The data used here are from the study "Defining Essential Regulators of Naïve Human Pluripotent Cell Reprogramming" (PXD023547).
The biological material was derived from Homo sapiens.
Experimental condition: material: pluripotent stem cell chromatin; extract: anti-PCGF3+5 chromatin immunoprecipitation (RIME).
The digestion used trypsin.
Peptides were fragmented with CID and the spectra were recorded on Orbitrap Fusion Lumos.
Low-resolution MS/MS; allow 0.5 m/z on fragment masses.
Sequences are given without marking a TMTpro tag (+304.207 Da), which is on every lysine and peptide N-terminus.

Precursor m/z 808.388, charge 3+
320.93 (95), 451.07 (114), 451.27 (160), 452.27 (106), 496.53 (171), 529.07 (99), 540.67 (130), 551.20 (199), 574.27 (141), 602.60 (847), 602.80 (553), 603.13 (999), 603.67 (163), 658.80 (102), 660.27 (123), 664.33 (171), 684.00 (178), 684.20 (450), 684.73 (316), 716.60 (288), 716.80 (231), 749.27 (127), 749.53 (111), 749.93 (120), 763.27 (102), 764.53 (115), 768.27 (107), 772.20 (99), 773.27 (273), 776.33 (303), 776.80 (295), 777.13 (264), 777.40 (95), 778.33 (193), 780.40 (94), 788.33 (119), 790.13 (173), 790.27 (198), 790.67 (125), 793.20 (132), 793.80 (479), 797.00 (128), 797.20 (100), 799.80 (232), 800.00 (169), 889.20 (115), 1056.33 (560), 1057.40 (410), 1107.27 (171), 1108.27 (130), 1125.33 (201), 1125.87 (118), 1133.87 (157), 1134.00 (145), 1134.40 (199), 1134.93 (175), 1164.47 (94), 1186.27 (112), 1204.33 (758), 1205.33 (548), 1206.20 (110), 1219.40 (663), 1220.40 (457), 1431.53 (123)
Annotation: 496.53 = y8^2, 551.20 = b2, 574.27 = y4, 603.13 = y10^2, 658.80 = b8^2, 664.33 = b3, 684.20 = y11^2, 1056.33 = b15^2 or b6, 1107.27 = y9, 1108.27 = y9+i, 1125.33 = b16^2, 1204.33 = y10, 1205.33 = y10+i, 1219.40 = b7, 1220.40 = b7+i, 1431.53 = b9
ID: FVINYDYPN(+0.98)SSEDYVHR
Conf.: 98%
Modified residues: deamidation on N9
Formula: C104[13C]7H156N24[15N]2O35
Intensity explained: 39%
Bond coverage: 8 of 16
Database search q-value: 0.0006
Protein match: Probable ATP-dependent RNA helicase DDX17 (DDX17, Q92841)
Position in protein: 489-505
Protein's organism: Homo sapiens